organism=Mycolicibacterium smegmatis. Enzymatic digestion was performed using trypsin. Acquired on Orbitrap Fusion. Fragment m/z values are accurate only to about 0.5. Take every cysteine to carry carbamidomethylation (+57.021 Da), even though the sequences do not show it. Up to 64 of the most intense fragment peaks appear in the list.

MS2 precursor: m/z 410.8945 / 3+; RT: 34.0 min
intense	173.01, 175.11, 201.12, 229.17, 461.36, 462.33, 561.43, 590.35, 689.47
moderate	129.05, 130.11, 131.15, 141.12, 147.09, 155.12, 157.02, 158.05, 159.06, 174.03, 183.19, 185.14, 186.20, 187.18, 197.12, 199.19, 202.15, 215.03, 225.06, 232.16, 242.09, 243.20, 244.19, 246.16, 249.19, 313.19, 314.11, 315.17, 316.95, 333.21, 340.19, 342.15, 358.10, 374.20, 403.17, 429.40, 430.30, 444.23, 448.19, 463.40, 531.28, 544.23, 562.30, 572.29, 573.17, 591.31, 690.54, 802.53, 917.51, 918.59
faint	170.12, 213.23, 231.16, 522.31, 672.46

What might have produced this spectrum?
- AELDLVESARK, secure

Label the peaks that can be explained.
y5 at 590.35; b2 at 201.12; a2 at 173.01; y6 at 689.47; y4 at 461.36; y7 at 802.53; y5 isotope at 591.31; y6 isotope at 690.54; y1-NH3 at 130.11; y1 at 147.09; y8 at 917.51; b8^2+ at 429.40; y3 at 374.20; y4^2+ at 231.16; y6-NH3 at 672.46

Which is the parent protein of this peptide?
Phosphoenolpyruvate carboxylase (ppc, A0QWX4), residues 607 to 617.